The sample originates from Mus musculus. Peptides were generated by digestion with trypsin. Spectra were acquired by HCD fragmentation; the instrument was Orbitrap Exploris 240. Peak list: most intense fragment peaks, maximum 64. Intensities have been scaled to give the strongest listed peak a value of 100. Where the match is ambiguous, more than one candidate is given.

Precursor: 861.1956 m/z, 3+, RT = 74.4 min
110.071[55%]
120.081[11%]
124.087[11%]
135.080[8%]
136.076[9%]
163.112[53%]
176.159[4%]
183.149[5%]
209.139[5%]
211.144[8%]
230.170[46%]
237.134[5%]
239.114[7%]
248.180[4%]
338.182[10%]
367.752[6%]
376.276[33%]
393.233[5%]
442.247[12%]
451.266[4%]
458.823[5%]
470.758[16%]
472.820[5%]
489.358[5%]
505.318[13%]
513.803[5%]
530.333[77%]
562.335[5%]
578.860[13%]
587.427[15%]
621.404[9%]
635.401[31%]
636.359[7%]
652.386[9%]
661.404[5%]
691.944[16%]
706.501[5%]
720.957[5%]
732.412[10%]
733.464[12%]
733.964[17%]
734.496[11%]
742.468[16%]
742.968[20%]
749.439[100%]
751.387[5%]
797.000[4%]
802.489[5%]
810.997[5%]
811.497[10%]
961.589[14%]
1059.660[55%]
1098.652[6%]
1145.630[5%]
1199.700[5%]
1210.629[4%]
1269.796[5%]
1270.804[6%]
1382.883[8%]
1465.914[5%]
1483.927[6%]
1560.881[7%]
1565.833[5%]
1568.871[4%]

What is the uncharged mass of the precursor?
Taking the proton mass 1.00728 off the m/z and then multiplying by 3 gives 2580.565 Da.

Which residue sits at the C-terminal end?
It is lysine (K).

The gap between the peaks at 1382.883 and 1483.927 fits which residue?
The residue matching the gap of 101.044 is threonine (T), residue mass 101.048.

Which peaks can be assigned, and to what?
110.071 H immonium, 120.081 F immonium, 183.149 internal PL-CO, 209.139 internal HV-CO, 211.144 internal PL, 230.170 intact tag, 237.134 internal HV, 239.114 internal TH, 338.182 internal THV, 367.752 b2 2+, 376.276 y1, 451.266 internal ITHV, 472.820 b4 2+, 505.318 y2, 530.333 b5 2+, 562.335 internal PLITH, 578.860 b6 2+, 587.427 b1, 635.401 b7 2+, 652.386 y3, 661.404 internal PLITHV, 691.944 b8 2+, 706.501 a2, 732.412 y4-NH3, 733.464 b9-H2O 2+, 733.964 b9-H2O 2+ isotope, 734.496 b2, 742.468 b9 2+, 742.968 b9 2+ isotope, 749.439 y4, 802.489 b10-NH3 2+, 810.997 b10 2+, 961.589 y6, 1059.660 b5, 1098.652 y7, 1199.700 y8, 1269.796 b7, 1270.804 b7 isotope, 1382.883 b8, 1465.914 b9-H2O, 1483.927 b9

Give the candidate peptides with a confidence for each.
{"(tmt)-K(tmt)FPLDPLITHVLPFEK(tmt)": "99%"}